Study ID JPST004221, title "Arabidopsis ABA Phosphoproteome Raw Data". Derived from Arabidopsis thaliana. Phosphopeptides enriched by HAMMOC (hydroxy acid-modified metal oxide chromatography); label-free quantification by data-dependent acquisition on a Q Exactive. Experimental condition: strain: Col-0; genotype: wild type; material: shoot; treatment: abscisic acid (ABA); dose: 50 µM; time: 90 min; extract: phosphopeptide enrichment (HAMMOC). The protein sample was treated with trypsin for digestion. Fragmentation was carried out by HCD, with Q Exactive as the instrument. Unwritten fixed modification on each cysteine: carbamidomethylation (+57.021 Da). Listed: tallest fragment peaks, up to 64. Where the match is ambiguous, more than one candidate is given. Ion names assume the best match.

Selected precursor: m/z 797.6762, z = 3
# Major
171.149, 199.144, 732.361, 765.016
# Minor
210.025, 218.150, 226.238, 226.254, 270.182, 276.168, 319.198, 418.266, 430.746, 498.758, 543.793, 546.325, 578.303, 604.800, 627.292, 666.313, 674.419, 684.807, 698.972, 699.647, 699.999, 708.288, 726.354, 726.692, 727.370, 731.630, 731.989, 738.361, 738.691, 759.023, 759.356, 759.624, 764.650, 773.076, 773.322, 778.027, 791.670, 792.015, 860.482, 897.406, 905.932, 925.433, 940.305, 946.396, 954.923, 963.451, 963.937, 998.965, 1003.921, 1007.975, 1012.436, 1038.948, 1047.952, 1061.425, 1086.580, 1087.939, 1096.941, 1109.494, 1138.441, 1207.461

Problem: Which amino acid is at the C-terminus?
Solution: That is lysine (K).

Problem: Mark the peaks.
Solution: 218.150 (y2+ +AK), 319.198 (y3+ +T), 418.266 (y4+ +V), 546.325 (y5+ +Q), 674.419 (y6+ +K), 860.482 (y8+ +GE), 430.746 (y8++), 1086.580 (y10+ +PE), 543.793 (y10++), 627.292 (y11++ +S[Phospho]), 684.807 (y12++ +D), 946.396 (y16++), 1061.425 (y18++ +DD), 1096.941 (y19++ +A), 731.630 (y19+++), 764.650 (y20+++ +V), 199.144 (b2+ +VV), 270.182 (b3+ +A), 727.370 (b7+), 1138.441 (b10+ +S[Phospho]ED), 578.303 (y11-H3PO4++), 897.406 (y16-H3PO4++), 954.923 (y17-H3PO4++), 1012.436 (y18-H3PO4++), 1047.952 (y19-H3PO4++), 1087.939 (y19-H2O++), 925.433 (b9-H3PO4+), 1207.461 (b11-H3PO4+), 171.149 (a2+), 765.016 (precursor-H3PO4+++), 791.670 (precursor-H2O+++)

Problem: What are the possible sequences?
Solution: VVADDARS[Phospho]EDS[Phospho]PEGEKQVTAK (confident)